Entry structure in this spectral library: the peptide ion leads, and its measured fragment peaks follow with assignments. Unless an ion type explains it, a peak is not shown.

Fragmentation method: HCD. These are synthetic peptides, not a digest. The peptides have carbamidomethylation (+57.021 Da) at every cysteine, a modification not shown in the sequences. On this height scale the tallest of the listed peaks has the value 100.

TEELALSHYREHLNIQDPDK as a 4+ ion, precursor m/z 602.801
```text
110.071 (26) H immonium
129.102 (39) y(1)-H2O
130.086 (14) y(1)-NH3
136.075 (13) Y immonium
147.113 (30) y(1)
201.123 (11) int LS
203.103 (78) a(2)
213.087 (15) b(2)-H2O
215.139 (44) int EL-CO
231.098 (54) b(2)
243.133 (16) int EL
262.141 (10) y(2)
359.192 (100) y(3)
360.142 (16) b(3)
474.228 (11) y(4)
596.291 (28) y(10)-NH3^2
622.318 (14) y(15)^3
645.992 (37) y(16)^3
683.690 (32) y(17)^3
715.363 (17) y(6)
726.701 (34) y(18)^3
781.877 (26) b(13)-NH3^2
829.404 (14) y(7)
832.908 (10) y(13)^2
838.911 (12) b(14)-NH3^2
876.429 (33) y(14)^2
932.966 (15) y(15)^2
968.492 (20) y(16)^2
```
ID confidence: firm